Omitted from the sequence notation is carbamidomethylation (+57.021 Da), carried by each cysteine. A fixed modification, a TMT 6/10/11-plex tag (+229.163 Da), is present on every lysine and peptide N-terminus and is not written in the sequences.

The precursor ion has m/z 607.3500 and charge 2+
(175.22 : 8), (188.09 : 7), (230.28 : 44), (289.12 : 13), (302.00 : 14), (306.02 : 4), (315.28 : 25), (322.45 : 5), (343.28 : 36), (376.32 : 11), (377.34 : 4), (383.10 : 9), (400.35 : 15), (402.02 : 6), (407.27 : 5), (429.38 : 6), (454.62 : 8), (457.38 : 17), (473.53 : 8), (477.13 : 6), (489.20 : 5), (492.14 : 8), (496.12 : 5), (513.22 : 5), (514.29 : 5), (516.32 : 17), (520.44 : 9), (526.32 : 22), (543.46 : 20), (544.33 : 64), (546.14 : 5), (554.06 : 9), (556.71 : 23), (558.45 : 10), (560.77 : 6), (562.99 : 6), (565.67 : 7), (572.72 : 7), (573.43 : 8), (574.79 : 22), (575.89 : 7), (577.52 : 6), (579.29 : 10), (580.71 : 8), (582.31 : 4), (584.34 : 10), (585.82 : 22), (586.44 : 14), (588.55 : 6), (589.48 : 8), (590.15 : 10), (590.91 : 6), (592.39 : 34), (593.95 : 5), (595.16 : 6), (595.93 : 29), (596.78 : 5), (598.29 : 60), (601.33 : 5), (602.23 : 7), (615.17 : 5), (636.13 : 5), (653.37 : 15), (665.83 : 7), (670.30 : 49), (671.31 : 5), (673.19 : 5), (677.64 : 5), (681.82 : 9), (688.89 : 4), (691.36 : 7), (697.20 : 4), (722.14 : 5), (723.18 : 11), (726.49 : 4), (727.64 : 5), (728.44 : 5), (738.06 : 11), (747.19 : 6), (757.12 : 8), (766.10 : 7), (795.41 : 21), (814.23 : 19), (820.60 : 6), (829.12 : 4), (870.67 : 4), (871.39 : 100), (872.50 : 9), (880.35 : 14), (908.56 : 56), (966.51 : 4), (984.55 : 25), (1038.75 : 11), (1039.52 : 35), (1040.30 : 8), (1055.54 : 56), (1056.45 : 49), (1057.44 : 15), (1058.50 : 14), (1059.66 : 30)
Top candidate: LGGSPPGLMR (confidence 0.99)
Mods: only the fixed ones; Calculated mass: 1212.6852 Da; Explained intensity: 39%; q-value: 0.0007; Protein: RAD50-interacting protein 1 (PAPYR_4774, A0ABQ8UML3); Location: 483-492; Taxon: Paratrimastix pyriformis; Order not fixed by the main ion series: P5-G7
What each peak is: 175.22 is y1 +R | 306.02 is y2 +M | 670.30 is y6 | 871.39 is y9 +GGS | 343.28 is b1 +L | 400.35 is b2 +G | 457.38 is b3 +G | 544.33 is b4 +S | 795.41 is b7 +PPG | 908.56 is b8 +L | 1039.52 is b9 +M | 289.12 is y2-NH3 | 526.32 is b4-H2O | 315.28 is a1 | 516.32 is a4 | 598.29 is precursor-H2O^2 | 671.31 is y6 M+1 | 872.50 is y9 M+1

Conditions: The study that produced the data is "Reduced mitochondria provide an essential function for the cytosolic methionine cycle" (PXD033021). The origin of the sample is Paratrimastix pyriformis. The digesting enzyme was trypsin. For these measurements the instrument was Orbitrap Fusion and fragmentation was done by CID. Fragment tolerance: 0.5 m/z.